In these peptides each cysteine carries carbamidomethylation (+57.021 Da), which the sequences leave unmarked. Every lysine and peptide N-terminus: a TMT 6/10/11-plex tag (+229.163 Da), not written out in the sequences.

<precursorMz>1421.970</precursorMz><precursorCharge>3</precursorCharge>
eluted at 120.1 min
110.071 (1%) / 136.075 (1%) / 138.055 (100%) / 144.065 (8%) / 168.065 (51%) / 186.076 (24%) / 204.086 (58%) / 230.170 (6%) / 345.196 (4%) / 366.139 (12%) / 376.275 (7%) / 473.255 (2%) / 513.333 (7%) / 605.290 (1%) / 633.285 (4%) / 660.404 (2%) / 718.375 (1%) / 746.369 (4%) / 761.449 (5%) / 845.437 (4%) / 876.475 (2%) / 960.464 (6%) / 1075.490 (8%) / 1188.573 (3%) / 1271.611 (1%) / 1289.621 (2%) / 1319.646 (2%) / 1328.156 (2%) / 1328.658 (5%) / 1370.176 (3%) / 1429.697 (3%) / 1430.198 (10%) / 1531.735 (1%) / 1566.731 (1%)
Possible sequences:
1. DQCIVDDITYNVNDTFHK plus an N-glycan near 1607 Da; its composition is open, taking the precursor as the M+2 isotope peak 0.90
Fragment annotation:
mz,ion
376.28,y1
513.33,y2
660.40,y3
761.45,y4
876.48,y5
345.20,b1
473.26,b2
633.29,b3
746.37,b4
845.44,b5
960.46,b6
1075.49,b7
1188.57,b8
1289.62,b9
1566.73,b11
1271.61,b9-H2O
605.29,a3
718.38,a4
138.06,oxonium HexNAc fragment
144.07,oxonium HexNAc fragment
168.07,oxonium HexNAc-2H2O
186.08,oxonium HexNAc-H2O
204.09,oxonium HexNAc
366.14,oxonium HexHexNAc
1328.16,Y0(2+)
1429.70,Y1(2+)
110.07,immonium H
136.08,immonium Y
230.17,cleaved tag
1328.66,Y0(2+) isotope
1430.20,Y1(2+) isotope

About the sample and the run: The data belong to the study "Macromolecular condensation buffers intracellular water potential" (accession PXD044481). The sample originates from Mus musculus. The sample: material: primary lung fibroblasts; tmt channels: control, hypoosmotic, hyperosmotic, low temperature, high temperature (duplicates) mixed in one run. The proteins were cleaved with trypsin. Measured on Q Exactive (HCD).